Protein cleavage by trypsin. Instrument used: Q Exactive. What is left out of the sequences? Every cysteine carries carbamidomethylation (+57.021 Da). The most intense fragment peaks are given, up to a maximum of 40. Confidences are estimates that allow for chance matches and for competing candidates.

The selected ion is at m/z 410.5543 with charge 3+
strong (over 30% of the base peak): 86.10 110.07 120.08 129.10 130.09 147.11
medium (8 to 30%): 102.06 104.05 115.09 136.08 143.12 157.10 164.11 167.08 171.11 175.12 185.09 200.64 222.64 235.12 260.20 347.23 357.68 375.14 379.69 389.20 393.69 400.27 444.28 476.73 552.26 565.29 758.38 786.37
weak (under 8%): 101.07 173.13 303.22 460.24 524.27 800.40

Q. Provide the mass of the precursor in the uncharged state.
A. First m/z − 1.00728, then × 3: 1228.641 Da.

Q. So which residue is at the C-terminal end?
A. K, that is, lysine.

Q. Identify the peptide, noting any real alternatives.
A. TMRYPHPSIK - 0.99

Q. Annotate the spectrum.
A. immonium L/I at 86.10 | immonium M at 104.05 | immonium H at 110.07 | y1-H2O at 129.10 | y1-NH3 at 130.09 | immonium Y at 136.08 | y1 at 147.11 | internal PS-CO at 157.10 | internal PS-H2O at 167.08 | internal PS at 185.09 | y4++ at 222.64 | internal PH at 235.12 | y2 at 260.20 | y3 at 347.23 | b3 at 389.20 | b6++ at 393.69 | y4 at 444.28 | b8-H2O++ at 476.73 | a4 at 524.27 | b4 at 552.26 | a6 at 758.38 | b6 at 786.37

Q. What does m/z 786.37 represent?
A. That's b6 at m/z 786.37, in other words the first 6 residues (TMRYPH), charge 1+.

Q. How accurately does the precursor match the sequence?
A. The theoretical value, m/z 410.5535, yields a relative error of +2.0 ppm.

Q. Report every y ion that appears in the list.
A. y1, y2, y3 and y4.

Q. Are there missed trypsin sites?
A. Cleavage did not occur after R3; the total is 1.